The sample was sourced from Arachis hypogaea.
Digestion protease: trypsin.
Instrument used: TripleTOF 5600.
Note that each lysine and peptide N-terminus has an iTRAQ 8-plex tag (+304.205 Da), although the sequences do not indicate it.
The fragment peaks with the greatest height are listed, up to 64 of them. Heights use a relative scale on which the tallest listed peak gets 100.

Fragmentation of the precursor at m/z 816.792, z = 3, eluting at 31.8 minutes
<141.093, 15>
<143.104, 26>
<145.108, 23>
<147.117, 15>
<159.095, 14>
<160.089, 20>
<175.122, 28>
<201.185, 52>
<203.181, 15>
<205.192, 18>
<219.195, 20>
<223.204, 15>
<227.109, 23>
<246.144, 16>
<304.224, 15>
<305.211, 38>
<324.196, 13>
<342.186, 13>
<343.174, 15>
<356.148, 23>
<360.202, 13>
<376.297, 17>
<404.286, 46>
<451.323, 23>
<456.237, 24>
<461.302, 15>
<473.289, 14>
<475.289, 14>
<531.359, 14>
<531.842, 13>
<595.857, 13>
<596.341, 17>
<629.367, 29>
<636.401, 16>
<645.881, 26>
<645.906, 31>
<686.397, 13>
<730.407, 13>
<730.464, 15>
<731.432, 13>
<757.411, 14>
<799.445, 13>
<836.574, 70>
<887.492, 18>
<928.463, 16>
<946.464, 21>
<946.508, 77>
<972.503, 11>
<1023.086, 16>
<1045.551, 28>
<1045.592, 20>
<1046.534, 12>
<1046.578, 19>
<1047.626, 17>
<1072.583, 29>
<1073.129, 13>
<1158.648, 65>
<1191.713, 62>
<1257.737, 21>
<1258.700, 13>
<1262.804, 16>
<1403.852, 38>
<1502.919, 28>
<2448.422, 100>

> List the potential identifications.
1. VKPEEVLVESTGVIGQR	99%

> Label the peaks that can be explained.
y1+ at 175.122; y3+ at 360.202; y4+ at 473.289; y6+ at 629.367; y7+ at 730.407; y9+ at 946.508; y10+ at 1045.551; y11+ at 1158.648; y12+ at 1257.737; y16++ at 1023.086; b1+ at 404.286; b2+ at 836.574; b4++ at 531.842; b5+ at 1191.713; b6++ at 645.906; b7+ at 1403.852; b8+ at 1502.919; y3-H2O+ at 342.186; y3-NH3+ at 343.174; y8-H2O+ at 799.445; precursor+ at 2448.422; PEE internal at 356.148; tag ion at 305.211

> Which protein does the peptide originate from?
Arginine biosynthesis bifunctional protein ArgJ, chloroplastic (Ahy_B02g059035, A0A445AFY6), residues 166 to 182 (not unique: other genes encoding it, 1).

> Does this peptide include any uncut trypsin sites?
No, none.